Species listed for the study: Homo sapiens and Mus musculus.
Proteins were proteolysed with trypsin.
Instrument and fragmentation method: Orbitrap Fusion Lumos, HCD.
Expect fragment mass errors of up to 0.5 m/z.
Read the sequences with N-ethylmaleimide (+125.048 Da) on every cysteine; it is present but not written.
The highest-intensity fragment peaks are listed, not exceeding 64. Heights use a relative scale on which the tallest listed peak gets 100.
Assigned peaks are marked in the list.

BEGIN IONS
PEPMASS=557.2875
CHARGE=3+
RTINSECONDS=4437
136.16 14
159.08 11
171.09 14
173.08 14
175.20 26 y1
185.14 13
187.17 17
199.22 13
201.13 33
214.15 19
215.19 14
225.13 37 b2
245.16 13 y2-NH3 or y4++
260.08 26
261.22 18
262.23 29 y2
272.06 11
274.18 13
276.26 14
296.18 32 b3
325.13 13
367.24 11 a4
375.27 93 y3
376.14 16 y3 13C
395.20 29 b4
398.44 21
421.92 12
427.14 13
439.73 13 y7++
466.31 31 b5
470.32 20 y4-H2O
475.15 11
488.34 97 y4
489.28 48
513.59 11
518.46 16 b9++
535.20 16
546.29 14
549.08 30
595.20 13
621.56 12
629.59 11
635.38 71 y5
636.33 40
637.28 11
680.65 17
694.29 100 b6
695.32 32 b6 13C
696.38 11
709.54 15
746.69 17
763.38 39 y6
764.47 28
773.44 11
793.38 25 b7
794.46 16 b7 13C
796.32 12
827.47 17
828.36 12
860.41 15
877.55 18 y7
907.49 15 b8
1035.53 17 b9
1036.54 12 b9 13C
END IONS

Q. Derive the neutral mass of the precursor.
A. Neutral mass: 1668.841 Da; formula: (m/z − 1.00728) × 3.

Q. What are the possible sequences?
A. SHAVACVNQFIISR
Match probability: 0.99

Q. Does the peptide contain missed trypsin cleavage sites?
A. None were missed.

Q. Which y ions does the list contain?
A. y1, y2, y3, y4, y5, y6 and y7.

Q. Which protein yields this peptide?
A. Transportin-1 (TNPO1, Q92973, Homo sapiens), residues 200 to 213; number of other genes with the same peptide: 1.

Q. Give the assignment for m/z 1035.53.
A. Identity of m/z 1035.53: b9 - the first 9 residues (SHAVACVNQ), charge 1+.